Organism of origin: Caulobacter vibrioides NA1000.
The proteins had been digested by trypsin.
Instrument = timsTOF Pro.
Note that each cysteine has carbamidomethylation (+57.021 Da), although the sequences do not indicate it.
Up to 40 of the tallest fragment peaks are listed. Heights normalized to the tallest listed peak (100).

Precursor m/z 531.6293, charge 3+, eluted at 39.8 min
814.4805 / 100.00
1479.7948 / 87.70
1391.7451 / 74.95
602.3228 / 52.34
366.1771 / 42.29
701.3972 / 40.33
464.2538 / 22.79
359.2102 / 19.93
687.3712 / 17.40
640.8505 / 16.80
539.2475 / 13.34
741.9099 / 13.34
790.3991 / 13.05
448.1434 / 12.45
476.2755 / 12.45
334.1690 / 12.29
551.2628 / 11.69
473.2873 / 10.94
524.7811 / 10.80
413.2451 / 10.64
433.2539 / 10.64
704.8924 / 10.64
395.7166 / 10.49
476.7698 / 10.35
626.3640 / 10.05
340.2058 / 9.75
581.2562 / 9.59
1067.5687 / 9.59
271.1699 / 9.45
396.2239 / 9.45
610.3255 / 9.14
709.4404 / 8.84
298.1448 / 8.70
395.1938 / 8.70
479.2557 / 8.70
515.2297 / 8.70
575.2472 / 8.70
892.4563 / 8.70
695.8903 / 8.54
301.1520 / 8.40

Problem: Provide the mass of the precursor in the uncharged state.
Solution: The calculation (m/z − 1.00728) × 3 returns 1591.866 Da.

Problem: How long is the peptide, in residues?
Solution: It contains 14 residues.

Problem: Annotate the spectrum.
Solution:
- 473.2873: y4
- 602.3228: y5 +E
- 701.3972: y6 +V
- 814.4805: y7 +L
- 476.2755: y8++ +H
- 640.8505: y11++ +TLD
- 704.8924: y12++ +Q
- 1479.7948: y13 +A
- 524.7811: y9-H2O++
- 1391.7451: y12-NH3
- 396.2239: b4-H2O
- 301.1520: internal AQT
- 366.1771: internal LDH

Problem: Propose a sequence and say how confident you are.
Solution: {"LAQTLDHLVENALR": 0.99}

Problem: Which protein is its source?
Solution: Sensor protein DivL (divL, Q9RQQ9), residues 657 to 670.

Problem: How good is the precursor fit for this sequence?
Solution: Theory gives m/z 531.6300; the error is then -1.3 ppm.